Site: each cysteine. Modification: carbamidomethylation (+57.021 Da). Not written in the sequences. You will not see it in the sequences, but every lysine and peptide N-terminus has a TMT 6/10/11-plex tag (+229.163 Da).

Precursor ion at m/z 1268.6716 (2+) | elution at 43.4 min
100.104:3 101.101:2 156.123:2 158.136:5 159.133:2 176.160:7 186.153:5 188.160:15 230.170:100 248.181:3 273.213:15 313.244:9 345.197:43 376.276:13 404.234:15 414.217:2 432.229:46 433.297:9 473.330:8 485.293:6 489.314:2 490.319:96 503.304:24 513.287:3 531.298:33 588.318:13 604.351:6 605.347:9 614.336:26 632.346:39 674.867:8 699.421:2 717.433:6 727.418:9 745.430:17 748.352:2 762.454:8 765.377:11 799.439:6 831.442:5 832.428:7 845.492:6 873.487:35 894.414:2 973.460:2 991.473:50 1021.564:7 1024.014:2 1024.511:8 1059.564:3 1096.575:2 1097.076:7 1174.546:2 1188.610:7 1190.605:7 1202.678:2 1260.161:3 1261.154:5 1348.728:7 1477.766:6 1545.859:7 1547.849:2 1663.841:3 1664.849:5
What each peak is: 376.276 [y1 +K] | 433.297 [y2 +G] | 490.319 [y3 +G] | 605.347 [y4 +D] | 765.377 [y5 +C] | 894.414 [y6 +E] | 991.473 [y7 +P] | 1348.728 [y8 +K] | 674.867 [y8 2+] | 1477.766 [y9 +E] | 1663.841 [y10 +W] | 832.428 [y10 2+] | 1096.575 [y15 2+] | 345.197 [b1 +D] | 432.229 [b2 +S] | 531.298 [b3 +V] | 632.346 [b4 +T] | 745.430 [b5 +L] | 873.487 [b6 +Q] | 1059.564 [b7 +W] | 1188.610 [b8 +E] | 1545.859 [b9 +K] | 1024.014 [b13 2+] | 588.318 [y4-NH3] | 748.352 [y5-NH3] | 973.460 [y7-H2O] | 414.217 [b2-H2O] | 513.287 [b3-H2O] | 614.336 [b4-H2O] | 727.418 [b5-H2O] | 404.234 [a2] | 503.304 [a3] | 604.351 [a4] | 717.433 [a5] | 845.492 [a6] | 1260.161 [precursor-NH3 2+] | 230.170 [intact tag] | 1664.849 [y10 iso1]
Potential peptides: {"DSVTLQWEKPECDGGK": "secure, 99%"}
Error: +1.5 ppm; Matched intensity: 82%; Backbone bonds with an ion: 15 of 15; From protein: Titin (Ttn, A2ASS6); Organism: Mus musculus; Observed mass: 2535.329 Da

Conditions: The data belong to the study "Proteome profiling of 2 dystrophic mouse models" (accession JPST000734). Source species: Mus musculus. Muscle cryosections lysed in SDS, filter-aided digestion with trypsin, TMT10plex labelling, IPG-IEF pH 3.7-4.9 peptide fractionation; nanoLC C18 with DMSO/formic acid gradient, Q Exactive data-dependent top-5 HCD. Proteins were proteolysed with trypsin. Acquisition: HCD on Q Exactive.